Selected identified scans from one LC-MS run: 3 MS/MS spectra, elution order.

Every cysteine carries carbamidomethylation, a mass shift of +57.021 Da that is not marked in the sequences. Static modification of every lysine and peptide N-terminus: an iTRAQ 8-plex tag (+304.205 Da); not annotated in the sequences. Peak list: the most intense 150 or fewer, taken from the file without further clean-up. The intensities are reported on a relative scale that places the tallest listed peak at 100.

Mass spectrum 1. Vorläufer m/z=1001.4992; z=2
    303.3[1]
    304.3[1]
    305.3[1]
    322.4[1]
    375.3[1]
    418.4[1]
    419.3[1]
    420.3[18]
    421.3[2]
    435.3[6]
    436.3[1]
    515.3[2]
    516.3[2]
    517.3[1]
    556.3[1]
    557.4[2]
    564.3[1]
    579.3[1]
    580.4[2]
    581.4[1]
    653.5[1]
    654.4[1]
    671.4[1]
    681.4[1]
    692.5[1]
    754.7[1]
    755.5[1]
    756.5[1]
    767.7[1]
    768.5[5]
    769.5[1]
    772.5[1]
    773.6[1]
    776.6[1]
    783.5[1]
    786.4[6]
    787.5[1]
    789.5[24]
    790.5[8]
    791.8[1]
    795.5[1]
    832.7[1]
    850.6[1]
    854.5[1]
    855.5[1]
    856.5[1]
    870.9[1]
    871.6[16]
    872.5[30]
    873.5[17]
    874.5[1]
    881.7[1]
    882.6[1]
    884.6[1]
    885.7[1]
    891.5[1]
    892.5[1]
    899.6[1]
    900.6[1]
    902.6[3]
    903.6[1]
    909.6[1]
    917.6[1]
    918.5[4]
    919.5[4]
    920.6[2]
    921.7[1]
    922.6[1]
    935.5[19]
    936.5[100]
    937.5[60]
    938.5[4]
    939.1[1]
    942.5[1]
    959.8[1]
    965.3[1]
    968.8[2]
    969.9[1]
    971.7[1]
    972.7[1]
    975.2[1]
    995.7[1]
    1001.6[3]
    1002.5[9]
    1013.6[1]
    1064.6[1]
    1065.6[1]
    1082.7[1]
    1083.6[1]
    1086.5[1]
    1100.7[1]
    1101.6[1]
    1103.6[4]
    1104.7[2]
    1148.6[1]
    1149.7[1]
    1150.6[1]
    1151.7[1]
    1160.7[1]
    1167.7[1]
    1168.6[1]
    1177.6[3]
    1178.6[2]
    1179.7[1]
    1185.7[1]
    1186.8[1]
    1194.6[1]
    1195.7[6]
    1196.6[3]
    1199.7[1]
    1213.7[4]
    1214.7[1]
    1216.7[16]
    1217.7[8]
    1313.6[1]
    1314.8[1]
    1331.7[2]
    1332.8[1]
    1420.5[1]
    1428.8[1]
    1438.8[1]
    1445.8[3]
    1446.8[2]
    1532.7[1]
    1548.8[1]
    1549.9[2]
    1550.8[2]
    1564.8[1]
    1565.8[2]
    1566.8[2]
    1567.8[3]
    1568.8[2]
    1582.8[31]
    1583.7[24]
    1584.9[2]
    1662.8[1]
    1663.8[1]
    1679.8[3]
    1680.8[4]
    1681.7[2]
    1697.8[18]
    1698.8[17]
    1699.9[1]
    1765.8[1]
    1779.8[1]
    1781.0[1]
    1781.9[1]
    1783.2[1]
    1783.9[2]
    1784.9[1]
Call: N(deam)HNDLNSLPQEPYR
Conf.: highly likely
Other contenders: none found
Mods: deamidation on N1; Calculated monoisotopic mass: 2000.9859 Da; Backbone bonds with an ion: 7 of 13
Matched peaks: b1 (420.3); b1 isotope (421.3); y3 (435.3); y3 isotope (436.3); b2 (557.4); b4-H2O (768.5); b4 (786.4); b4 isotope (787.5); y6 (789.5); y6 isotope (790.5); a5 (871.6); y7 (902.6); y7 isotope (903.6); y9 (1103.6); y9 isotope (1104.7); b8-H2O (1195.7); b8 (1213.7); b8 isotope (1214.7); y10 (1216.7); y10 isotope (1217.7); y12 (1445.8); y12 isotope (1446.8); b11-H2O (1549.9); y13-NH3 (1565.8); y13-NH3 isotope (1566.8); b11 (1567.8); b11 isotope (1568.8); y13 (1582.8); y13 isotope (1583.7)

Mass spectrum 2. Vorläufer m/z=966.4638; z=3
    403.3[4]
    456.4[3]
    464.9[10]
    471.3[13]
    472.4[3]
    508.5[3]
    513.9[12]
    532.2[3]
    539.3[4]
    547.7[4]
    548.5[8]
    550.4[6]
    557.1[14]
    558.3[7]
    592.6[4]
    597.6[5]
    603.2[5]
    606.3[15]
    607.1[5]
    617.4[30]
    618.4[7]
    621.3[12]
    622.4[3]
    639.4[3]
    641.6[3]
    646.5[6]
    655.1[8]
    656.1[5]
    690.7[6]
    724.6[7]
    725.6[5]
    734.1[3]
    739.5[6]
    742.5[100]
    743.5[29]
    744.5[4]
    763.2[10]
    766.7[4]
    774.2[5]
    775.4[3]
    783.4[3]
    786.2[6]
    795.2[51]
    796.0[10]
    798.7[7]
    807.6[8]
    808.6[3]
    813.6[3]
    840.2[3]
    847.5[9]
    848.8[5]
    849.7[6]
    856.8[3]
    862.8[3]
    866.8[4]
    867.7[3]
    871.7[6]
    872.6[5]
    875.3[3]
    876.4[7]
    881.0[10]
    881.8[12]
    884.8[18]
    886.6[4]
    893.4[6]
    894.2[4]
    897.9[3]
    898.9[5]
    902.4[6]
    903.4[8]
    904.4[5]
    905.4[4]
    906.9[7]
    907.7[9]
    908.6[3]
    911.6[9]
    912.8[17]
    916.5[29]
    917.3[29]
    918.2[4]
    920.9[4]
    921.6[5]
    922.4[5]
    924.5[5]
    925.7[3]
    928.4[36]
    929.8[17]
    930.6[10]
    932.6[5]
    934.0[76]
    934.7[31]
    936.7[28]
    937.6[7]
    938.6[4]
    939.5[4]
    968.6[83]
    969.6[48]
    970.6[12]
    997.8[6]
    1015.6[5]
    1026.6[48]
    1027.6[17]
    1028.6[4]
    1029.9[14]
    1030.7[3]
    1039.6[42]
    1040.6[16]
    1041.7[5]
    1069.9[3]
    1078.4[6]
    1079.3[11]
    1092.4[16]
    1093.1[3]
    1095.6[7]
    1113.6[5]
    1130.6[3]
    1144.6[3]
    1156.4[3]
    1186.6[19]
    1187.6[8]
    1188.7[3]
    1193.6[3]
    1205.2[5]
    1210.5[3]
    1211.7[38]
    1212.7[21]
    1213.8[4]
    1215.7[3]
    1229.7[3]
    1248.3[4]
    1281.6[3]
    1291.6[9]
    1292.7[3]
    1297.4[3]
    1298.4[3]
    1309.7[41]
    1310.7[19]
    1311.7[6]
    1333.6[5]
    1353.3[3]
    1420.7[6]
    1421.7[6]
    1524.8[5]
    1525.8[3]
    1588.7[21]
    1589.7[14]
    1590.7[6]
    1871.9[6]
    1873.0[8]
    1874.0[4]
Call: SRS(ph)PVDSPVPASM(ox)FAPEPSSPGAAR
Conf.: highly likely
Other contenders: none found
Mods: phosphorylation on S3 and oxidation on M13; Calculated monoisotopic mass: 2896.3733 Da; Backbone bonds with an ion: 13 of 24
Matched peaks: b6-H3PO4^2 (464.9); y5 (471.3); y5 isotope (472.4); b7-H3PO4^2 (508.5); b6^2 (513.9); b2 (548.5); b8-H3PO4^2 or b7^2 (557.1); b3-H3PO4 (617.4); b3-H3PO4 isotope (618.4); b12-H3PO4^2 (734.1); y8 (742.5); y8 isotope (743.5); y16^2 (795.2); b13-H3PO4^2 (807.6); b5-H3PO4 (813.6); b13-H2O^2 (847.5); b14-H3PO4^2 (881.0); b5 (911.6); b15-H3PO4^2 (916.5); b14^2 (929.8); parent-H3PO4^3 (934.0); y19^2 (936.7); y10 (968.6); y10 isotope (969.6); b7-H3PO4 (1015.6); b6 (1026.6); b6 isotope (1027.6); b17-H3PO4^2 (1029.9); y11 (1039.6); y11 isotope (1040.6); y22^2 (1092.4); b7-H2O (1095.6); b7 (1113.6); y12 (1186.6); y12 isotope (1187.6); b9-H3PO4 (1211.7); b9-H3PO4 isotope (1212.7); b9 (1309.7); b9 isotope (1310.7); y13 (1333.6); y14 (1420.7); y14 isotope (1421.7); y16 (1588.7); y16 isotope (1589.7); y19 (1871.9)

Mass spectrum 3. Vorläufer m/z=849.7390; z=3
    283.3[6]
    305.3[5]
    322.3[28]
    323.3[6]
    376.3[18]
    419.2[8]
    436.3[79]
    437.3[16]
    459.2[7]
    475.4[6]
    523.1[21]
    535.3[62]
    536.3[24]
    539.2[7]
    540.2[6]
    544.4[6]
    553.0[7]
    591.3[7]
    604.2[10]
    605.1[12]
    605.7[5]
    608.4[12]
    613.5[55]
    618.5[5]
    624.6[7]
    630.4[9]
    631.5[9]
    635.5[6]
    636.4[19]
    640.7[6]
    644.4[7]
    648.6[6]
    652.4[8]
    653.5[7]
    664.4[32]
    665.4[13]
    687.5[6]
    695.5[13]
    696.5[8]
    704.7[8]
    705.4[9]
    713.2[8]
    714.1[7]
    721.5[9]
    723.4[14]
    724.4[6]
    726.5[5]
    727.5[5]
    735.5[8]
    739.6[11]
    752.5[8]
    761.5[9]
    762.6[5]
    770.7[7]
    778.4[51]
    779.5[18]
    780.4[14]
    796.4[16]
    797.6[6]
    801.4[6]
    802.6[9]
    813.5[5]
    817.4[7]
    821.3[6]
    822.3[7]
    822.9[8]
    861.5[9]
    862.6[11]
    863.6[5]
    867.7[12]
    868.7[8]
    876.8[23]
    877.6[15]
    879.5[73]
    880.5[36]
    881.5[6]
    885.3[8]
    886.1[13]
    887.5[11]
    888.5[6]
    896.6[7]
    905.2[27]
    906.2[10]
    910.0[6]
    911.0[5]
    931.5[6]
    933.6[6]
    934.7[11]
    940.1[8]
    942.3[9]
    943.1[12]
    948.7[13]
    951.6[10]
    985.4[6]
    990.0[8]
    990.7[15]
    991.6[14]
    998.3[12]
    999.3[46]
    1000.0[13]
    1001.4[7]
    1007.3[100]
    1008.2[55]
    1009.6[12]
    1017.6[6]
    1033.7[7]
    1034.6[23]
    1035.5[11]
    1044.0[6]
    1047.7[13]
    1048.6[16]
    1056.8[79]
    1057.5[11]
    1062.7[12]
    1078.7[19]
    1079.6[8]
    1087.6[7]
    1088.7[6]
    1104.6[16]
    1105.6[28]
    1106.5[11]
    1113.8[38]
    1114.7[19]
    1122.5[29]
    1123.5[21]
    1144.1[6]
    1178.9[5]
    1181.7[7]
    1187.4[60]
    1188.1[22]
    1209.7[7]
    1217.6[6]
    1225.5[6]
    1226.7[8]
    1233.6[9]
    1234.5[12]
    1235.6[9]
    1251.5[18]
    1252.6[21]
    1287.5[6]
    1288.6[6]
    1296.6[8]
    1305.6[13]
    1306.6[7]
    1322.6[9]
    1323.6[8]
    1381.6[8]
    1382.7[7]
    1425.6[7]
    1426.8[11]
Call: AM(diox)LSGPGQFAENETNEVNFR
Conf.: highly likely
Other contenders: none found
Mods: dioxidation on M2; Calculated monoisotopic mass: 2546.2014 Da; Backbone bonds with an ion: 16 of 19
Matched peaks: y2 (322.3); b1 (376.3); y3-NH3 (419.2); y3 (436.3); y3 isotope (437.3); y4 (535.3); y4 isotope (536.3); b2 (539.2); b9^2 (613.5); b3 (652.4); y5 (664.4); y5 isotope (665.4); y12^2 (735.5); b4 (739.6); y6 (778.4); y6 isotope (779.5); b5 (796.4); b5 isotope (797.6); y7 (879.5); y7 isotope (880.5); y16^2 (905.2); y17^2 (948.7); b16^2 (1007.3); b17-H2O^2 (1047.7); b17^2 (1056.8); b8 (1078.7); b8 isotope (1079.6); b18-H2O^2 or y9-H2O (1104.6); b18^2 (1113.8); y9 (1122.5); y9 isotope (1123.5); b19^2 (1187.4); y10-NH3 (1234.5); y10-NH3 isotope (1235.6); y10 (1251.5); b10 (1296.6); y11-NH3 (1305.6); y11-NH3 isotope (1306.6); y11 (1322.6); y11 isotope (1323.6)

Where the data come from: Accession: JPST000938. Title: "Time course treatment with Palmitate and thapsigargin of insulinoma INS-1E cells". Species sampled: Rattus rattus. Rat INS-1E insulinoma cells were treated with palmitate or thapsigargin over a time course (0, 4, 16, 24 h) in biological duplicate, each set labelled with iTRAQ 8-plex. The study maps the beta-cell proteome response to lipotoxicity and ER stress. Sample conditions: material: INS-1E insulinoma cells; strain: INS-1E. Enzyme: trypsin. How were the spectra acquired? On LTQ Orbitrap Velos, using CID. Fragment tolerance: 0.5 m/z.